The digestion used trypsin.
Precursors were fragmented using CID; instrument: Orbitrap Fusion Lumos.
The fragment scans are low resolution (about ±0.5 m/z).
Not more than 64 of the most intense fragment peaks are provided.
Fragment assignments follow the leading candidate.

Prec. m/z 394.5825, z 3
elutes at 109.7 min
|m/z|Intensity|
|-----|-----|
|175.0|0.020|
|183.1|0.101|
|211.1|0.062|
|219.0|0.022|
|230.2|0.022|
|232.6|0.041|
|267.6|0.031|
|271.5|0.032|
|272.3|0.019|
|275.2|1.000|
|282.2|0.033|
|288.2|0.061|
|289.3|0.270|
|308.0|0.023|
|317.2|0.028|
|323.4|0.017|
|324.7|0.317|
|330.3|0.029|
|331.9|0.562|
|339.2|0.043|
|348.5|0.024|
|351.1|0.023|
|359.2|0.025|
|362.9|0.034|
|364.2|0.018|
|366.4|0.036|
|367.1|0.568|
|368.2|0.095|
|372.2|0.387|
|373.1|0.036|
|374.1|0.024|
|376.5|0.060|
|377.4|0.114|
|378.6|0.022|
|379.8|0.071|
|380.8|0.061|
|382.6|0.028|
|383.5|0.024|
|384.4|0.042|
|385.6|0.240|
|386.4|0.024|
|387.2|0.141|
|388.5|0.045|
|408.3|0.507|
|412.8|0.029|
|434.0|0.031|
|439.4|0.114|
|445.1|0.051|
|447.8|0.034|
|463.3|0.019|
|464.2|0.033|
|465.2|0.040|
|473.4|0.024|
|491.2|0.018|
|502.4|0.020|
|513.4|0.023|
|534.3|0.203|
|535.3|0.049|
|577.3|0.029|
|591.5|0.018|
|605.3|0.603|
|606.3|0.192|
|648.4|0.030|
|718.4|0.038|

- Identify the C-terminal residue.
  R (arginine).

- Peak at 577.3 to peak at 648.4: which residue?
  The separation is 71.1, consistent with alanine (A) at residue mass 71.0.

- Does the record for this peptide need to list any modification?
  Yes, a TMT 6/10/11-plex tag on the N-terminus.

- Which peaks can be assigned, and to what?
  y1+: 175.0
y2+: 288.2
y3+: 387.2
y4+: 534.3
y4++: 267.6
y5+: 605.3
y6+: 718.4
y7++: 408.3
b1+: 367.1
b2+: 464.2
b3+: 577.3
b3++: 289.3
b4+: 648.4
b4++: 324.7
b6++: 447.8
a1+: 339.2
b1+ 13C: 368.2
y4+ 13C: 535.3
y5+ 13C: 606.3

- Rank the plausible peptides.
  [TMT6plex]-HPLAFVIR
Confidence: 0.99